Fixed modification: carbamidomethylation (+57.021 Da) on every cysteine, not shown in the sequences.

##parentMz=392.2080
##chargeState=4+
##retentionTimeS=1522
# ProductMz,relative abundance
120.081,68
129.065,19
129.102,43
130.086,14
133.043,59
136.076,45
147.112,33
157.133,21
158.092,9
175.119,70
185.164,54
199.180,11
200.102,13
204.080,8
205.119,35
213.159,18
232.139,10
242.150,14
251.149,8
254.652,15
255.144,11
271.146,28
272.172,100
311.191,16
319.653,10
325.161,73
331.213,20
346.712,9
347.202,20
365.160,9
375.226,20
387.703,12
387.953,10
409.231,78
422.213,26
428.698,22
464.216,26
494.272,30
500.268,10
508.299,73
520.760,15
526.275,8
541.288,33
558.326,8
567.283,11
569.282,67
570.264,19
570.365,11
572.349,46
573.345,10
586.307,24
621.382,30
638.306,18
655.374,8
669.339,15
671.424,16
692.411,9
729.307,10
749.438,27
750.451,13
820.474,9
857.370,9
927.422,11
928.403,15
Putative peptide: QGRPFCAGALVHPR, 0.99
Calculated mass: 1564.8045 Da | Intensity explained: 67% | Bonds covered: 9 of 13 | Neutral mass: 1564.803 Da
Matched peaks: 120.081 = imm F; 129.065 = internal AG; 133.043 = imm C(cam); 158.092 = a2; 175.119 = y1; 185.164 = internal LV-28; 200.102 = internal AGA; 205.119 = y3^2; 213.159 = internal LV; 242.150 = internal GAL; 254.652 = y4^2; 255.144 = y2-17; 272.172 = y2; 311.191 = y5^2; 325.161 = b3-17; 346.712 = y6^2; 365.160 = b6-17^2; 375.226 = y7^2; 387.703 = parent-18^4; 387.953 = parent-17^4; 409.231 = y3; 422.213 = b4-17; 428.698 = b8-18^2; 464.216 = b9-18^2; 508.299 = y4; 520.760 = b10-18^2; 569.282 = b5-17; 586.307 = b5; 621.382 = y5; 692.411 = y6; 729.307 = b6-17; 749.438 = y7; 820.474 = y8; 857.370 = b8-17; 927.422 = b9-18; 928.403 = b9-17

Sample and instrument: Peptides were generated by digestion with trypsin. Spectra were recorded on Q Exactive HF using HCD fragmentation.